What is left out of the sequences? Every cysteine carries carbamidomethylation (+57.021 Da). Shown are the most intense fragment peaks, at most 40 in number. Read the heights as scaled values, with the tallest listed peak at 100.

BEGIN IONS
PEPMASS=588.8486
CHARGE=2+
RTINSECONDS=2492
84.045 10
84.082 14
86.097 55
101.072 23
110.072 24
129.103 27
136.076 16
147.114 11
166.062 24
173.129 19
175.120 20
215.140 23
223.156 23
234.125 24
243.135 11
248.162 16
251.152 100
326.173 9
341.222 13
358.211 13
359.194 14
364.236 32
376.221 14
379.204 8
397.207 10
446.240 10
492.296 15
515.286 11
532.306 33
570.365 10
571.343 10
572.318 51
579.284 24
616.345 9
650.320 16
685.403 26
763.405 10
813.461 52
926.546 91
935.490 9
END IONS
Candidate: LHLQLPTAQR (confidence 0.99)
PTMs: none
Molecular formula: C52H89N17O14
Theoretical neutral mass: 1175.6775 Da
Intensity explained: 60%
Cleavages seen: 6 of 9
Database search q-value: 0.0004
Protein's organism: Homo sapiens
Stretches of unproven order: P6-Q9
Fragment ions:
175.120 y1
572.318 y5
685.403 y6
813.461 y7
926.546 y8
532.306 y9 2+
251.152 b2
364.236 b3
492.296 b4
223.156 a2
84.045 immonium Q-NH3
86.097 immonium L/I
101.072 immonium Q
110.072 immonium H
Probable second peptide in the scan: EITALAPSTM[Oxidation]K [z=2] - y1 147.114, b2 243.135, y5 579.284, y6 650.320, y7 763.405, y9 935.490

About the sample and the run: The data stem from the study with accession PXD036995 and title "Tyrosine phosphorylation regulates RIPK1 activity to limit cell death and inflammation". The biological material was derived from Homo sapiens. Experimental condition: strain: HEK293T; material: cells; genotype: overexpression of Flag-tagged human RIPK1; treatment: anti-Flag pull-down of Flag-RIPK1; extract: anti-Flag immunoprecipitate, in-gel tryptic digest. Digestion of the proteins employed trypsin. Instrument used: Orbitrap Fusion. Fragmentation used: HCD.